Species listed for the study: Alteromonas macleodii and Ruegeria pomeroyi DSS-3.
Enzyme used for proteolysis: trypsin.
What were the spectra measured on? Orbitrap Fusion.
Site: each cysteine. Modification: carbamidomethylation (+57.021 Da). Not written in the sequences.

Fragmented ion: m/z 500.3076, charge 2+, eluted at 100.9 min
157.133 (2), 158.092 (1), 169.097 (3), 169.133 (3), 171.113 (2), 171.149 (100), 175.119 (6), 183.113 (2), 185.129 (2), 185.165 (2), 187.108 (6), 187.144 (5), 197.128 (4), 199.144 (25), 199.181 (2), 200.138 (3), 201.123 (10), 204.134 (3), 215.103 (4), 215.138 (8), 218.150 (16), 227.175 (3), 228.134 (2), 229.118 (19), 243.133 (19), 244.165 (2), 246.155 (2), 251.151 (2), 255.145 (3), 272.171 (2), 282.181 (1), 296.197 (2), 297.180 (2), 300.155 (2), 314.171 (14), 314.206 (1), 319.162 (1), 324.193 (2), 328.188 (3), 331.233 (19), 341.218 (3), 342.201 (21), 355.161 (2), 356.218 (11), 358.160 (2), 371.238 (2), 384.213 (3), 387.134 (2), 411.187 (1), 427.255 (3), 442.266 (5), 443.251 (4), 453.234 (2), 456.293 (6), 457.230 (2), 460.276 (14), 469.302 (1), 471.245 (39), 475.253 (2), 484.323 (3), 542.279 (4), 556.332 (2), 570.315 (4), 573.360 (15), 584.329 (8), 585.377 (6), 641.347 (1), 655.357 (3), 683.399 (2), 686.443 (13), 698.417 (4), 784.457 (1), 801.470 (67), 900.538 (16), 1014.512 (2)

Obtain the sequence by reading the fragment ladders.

Charge 2+ and m/z 500.3076 put the neutral mass of the precursor at 998.601 Da.

Reading the y ions from the C-terminus, with water plus a proton (19.018) as the start:
y2 218.150: +199.132 = possibly A + K (order not shown)
y3 331.233: +113.083 = L/I
y4 460.276: +129.043 = E
y5 573.360: +113.084 = L/I
y6 686.443: +113.083 = L/I
y7 801.470: +115.027 = D
y8 900.538: +99.068 = V
Final y -> MH+: 99.07 = V

Starting from a proton (1.007), the b series reads from the N-terminus:
b2 199.144: +198.137 = a mass that would fit V + V
b3 314.171: +115.027 = D
b4 427.255: +113.084 = L/I

These steps get as far as VVDLLEL{199.132}, leaving the gaps open. Mass does not tell L from I, so L stands for either.

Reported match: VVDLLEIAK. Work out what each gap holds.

AK weighs 199.132, for the gap of 199.132.
The peptide's calculated mass is 998.601 Da.

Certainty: 99%
Assignments: 157.133: int. IA-CO, 171.149: a2, 185.129: int. IA, 187.108: int. VD-CO, 199.144: b2, 199.181: int. LL-CO, 200.138: y2-H2O, 201.123: y2-NH3, 215.103: int. VD, 215.138: int. LE-CO, 218.150: y2, 227.175: int. LL, 229.118: int. DL, 243.133: int. LE, 314.171: b3, 314.206: y3-NH3, 328.188: int. VDL, 331.233: y3, 342.201: int. DLL, 356.218: int. LLE, 427.255: b4, 442.266: y4-H2O, 443.251: y4-NH3, 460.276: y4, 469.302: int. LLEI, 471.245: int. DLLE, 556.332: y5-NH3, 573.360: y5, 686.443: y6, 801.470: y7, 900.538: y8